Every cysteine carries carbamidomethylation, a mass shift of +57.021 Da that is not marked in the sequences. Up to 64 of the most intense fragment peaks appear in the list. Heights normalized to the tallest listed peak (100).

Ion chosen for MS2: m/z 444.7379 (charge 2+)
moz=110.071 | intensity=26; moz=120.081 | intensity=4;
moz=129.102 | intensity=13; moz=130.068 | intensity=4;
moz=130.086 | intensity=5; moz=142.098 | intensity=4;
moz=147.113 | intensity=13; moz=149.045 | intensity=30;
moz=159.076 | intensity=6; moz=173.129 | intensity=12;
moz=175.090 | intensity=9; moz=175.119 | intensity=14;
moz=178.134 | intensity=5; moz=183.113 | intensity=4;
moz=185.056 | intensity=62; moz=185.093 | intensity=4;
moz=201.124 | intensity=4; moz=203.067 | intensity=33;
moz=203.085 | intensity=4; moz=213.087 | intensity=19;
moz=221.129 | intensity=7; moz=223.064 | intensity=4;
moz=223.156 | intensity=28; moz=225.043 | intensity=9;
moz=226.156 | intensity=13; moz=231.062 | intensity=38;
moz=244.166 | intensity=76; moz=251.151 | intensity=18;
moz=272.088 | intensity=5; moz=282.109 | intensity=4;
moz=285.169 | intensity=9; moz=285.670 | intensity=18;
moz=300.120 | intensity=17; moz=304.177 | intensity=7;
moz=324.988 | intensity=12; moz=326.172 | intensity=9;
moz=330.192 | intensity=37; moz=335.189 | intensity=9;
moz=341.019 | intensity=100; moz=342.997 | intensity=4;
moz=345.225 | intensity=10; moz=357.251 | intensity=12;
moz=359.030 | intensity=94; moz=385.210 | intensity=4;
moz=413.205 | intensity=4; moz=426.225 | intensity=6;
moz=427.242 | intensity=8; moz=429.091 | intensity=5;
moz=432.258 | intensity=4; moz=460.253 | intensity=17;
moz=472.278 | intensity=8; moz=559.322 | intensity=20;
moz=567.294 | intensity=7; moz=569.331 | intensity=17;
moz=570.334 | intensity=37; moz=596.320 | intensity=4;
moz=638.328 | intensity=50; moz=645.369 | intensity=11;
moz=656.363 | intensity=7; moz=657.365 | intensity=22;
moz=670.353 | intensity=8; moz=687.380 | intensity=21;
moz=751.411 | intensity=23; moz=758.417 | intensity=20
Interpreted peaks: 175.12 = y1, 567.29 = y5, 638.33 = y6, 751.41 = y7, 251.15 = b2, 304.18 = b3-H2O, 223.16 = a2, 110.07 = imm(H), 120.08 = imm(F)
Candidates, best first:
- HLAFSTGR: 99%
Formula: C39H61N13O11
Monoisotopic mass: 887.4613 Da
Share of listed intensity explained: 16%
From protein: Putative cytochrome P450 140 (cyp140, P9WPL9)
Protein positions: 371-378
Organism: Mycobacterium tuberculosis
Neutral mass: 887.461 Da
Residues the ladder does not order: F4-G7
Probable second peptide in the scan: DDSPDLPK, 2+, precursor 443.71. Ions: 147.11 = y1, 231.06 = b2, 244.17 = y2, 357.25 = y3, 472.28 = y4, 569.33 = y5, 656.36 = y6

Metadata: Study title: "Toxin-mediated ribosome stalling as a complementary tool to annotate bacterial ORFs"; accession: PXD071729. Sample source (organism): Mycobacterium tuberculosis H37Rv. Cleaved with trypsin. Spectra were acquired on Orbitrap Eclipse.